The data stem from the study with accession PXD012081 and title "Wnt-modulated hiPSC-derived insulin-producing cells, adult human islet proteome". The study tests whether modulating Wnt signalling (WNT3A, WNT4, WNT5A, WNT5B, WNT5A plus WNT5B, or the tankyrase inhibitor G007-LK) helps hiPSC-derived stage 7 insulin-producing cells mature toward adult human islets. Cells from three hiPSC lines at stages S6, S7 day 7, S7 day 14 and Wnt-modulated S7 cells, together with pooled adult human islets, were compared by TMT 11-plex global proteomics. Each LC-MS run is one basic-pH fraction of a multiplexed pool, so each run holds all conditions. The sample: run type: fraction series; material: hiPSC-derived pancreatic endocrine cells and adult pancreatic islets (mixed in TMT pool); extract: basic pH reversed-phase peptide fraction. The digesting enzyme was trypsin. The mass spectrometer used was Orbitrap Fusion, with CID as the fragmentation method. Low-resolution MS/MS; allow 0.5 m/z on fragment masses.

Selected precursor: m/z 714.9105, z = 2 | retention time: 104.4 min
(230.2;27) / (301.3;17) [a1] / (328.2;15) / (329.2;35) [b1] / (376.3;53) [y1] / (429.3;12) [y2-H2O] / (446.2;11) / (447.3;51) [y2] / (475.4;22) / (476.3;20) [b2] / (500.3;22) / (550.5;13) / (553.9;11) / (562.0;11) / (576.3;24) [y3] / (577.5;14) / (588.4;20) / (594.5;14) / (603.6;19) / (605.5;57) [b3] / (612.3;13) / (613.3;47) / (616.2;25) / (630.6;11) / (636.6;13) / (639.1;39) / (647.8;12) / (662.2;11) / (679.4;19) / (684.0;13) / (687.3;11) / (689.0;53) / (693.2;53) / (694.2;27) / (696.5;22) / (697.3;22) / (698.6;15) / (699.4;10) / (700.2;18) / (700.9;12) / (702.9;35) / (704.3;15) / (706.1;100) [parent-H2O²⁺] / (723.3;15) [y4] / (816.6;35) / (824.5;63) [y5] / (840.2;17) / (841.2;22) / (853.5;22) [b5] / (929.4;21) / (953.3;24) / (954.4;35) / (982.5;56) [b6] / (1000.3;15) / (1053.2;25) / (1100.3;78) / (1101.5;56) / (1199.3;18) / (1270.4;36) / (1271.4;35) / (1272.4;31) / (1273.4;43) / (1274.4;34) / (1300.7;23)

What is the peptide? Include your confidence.
(tmt)-VFETFEAK(tmt)
Confidence: 0.99

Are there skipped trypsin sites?
It has none.

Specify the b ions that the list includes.
b1, b2, b3, b5 and b6.